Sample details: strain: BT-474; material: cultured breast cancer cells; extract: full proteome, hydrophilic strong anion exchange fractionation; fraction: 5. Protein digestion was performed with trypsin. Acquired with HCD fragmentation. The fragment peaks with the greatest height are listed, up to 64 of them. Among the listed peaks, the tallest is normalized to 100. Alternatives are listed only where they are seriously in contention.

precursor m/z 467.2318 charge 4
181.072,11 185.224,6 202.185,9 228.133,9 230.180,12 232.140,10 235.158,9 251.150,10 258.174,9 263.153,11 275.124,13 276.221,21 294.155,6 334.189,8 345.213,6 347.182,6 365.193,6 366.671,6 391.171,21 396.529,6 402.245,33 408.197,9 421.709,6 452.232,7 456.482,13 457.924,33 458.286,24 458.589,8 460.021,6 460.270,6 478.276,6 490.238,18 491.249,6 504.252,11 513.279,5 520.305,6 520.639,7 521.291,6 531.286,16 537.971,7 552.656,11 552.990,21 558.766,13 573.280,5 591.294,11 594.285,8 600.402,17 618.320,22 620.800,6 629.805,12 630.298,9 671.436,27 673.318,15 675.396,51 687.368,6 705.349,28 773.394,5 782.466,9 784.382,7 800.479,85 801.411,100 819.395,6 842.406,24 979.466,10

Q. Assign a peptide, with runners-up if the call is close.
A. {"(+43.01)-HLNLSAAHHHSSEGLGR": "99%"}

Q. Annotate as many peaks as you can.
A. 181.072 b1; 228.133 internal GLG; 232.140 y2; 294.155 b2; 391.171 b3-17; 396.529 y11^3+; 402.245 y4; 408.197 b3; 421.709 y8^2+; 490.238 y9^2+; 504.252 b4-17; 513.279 y5-18; 531.286 y5; 558.766 y10^2+; 591.294 b5-17; 594.285 y11^2+; 618.320 y6; 620.800 y12-18^2+; 629.805 y12^2+; 673.318 y13^2+; 705.349 y7; 842.406 y8; 979.466 y9

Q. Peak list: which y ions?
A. y2, y4, y5, y6, y7, y8, y9, y10, y11, y12 and y13.

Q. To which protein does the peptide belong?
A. F-box/LRR-repeat protein 18 (FBXL18, Q96ME1), residues 387 to 403.